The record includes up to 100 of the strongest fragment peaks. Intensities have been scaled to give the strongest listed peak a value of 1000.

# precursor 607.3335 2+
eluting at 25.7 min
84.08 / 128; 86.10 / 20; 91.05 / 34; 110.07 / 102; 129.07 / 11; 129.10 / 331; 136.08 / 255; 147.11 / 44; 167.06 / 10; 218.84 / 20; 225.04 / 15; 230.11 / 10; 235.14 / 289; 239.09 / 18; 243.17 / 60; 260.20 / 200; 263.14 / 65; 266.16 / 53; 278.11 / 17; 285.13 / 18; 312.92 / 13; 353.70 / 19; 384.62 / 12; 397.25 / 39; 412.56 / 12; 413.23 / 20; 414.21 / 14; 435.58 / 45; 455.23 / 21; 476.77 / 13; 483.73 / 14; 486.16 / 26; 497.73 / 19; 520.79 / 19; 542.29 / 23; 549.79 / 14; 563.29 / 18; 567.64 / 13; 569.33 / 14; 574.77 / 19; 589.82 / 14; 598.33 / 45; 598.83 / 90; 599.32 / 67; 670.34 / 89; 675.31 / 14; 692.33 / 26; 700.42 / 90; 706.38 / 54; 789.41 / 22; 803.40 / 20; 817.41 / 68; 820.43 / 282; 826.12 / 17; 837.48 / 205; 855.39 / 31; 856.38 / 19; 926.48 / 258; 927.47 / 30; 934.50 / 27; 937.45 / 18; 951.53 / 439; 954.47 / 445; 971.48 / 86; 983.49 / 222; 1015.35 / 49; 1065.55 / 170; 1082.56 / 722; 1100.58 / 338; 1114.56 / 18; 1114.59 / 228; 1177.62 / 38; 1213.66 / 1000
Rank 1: VYNHRFHKI
Match confidence: confident, 99%
Mods: none | Formula: C57H84N18O12 | Precursor mass error: +0.7 ppm | Bonds covered: 8 of 8 | From protein: Ubiquitin carboxyl-terminal hydrolase 4 (USP4, Q13107) | Protein positions: 538-546 | Organism: Homo sapiens
Peak identities: y2+ 260.20 | y3+ 397.25 | y5+ 700.42 | y6+ 837.48 | y7+ 951.53 | y8+ 1114.59 | b2+ 263.14 | b5+ 670.34 | b6+ 817.41 | b7+ 954.47 | b8+ 1082.56 | y2-NH3+ 243.17 | y7-NH3+ 934.50 | a2+ 235.14 | a6+ 789.41 | p-H2O++ 598.33 | p+ 1213.66 | internal-HK 266.16 | internal-YN 278.11 | internal-FH 285.13 | internal-FHK 413.23 | internal-RFHK 569.33 | imm. K-NH3 84.08 | imm. L/I 86.10 | imm. H 110.07 | imm. Y 136.08

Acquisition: Species: Homo sapiens. Sample details: extract: MHC class I immunoprecipitated peptides. The workflow contained no protease digestion step. Mass spectrometer: orbitrap.